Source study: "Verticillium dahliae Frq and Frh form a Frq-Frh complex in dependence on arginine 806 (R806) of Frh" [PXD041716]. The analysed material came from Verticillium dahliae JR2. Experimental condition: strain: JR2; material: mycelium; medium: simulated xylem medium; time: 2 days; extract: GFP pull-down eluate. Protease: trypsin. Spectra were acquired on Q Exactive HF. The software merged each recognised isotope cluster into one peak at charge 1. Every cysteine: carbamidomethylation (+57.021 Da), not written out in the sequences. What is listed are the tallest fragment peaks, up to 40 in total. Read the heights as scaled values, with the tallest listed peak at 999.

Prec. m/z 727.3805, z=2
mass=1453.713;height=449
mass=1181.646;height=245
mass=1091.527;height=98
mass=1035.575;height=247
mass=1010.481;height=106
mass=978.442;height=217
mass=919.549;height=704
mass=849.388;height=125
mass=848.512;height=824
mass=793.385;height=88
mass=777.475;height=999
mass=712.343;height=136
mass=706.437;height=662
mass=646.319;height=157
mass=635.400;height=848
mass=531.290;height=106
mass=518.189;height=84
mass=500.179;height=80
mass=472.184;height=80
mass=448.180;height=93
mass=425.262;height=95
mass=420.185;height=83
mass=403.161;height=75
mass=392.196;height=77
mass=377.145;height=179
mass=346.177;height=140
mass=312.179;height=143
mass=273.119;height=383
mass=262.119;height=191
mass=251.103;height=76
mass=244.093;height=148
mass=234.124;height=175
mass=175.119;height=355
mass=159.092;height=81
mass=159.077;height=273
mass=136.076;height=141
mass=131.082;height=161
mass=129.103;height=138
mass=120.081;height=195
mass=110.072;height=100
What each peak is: 175.119 y1 +R, 312.179 y2 +H, 425.262 y3 +L, 635.400 y5 +PL, 706.437 y6 +A, 777.475 y7 +A, 848.512 y8 +A, 919.549 y9 +A, 1181.646 y11 +FD, 159.077 b2 +SA, 273.119 b3 +N, 420.185 b4 +F, 403.161 b4-NH3, 518.189 b5-NH3, 131.082 a2, 392.196 a4, 234.124 internal NF-CO, 262.119 internal NF, 377.145 internal NFD, 110.072 immonium H, 120.081 immonium F
Possible sequences:
* SANFDAAAAPLLHR (high, 99%)
Formula: C64H100N20O19 | Precursor mass error: -0.6 ppm | Backbone bonds with an ion: 11 of 13 | Observed mass: 1452.746 Da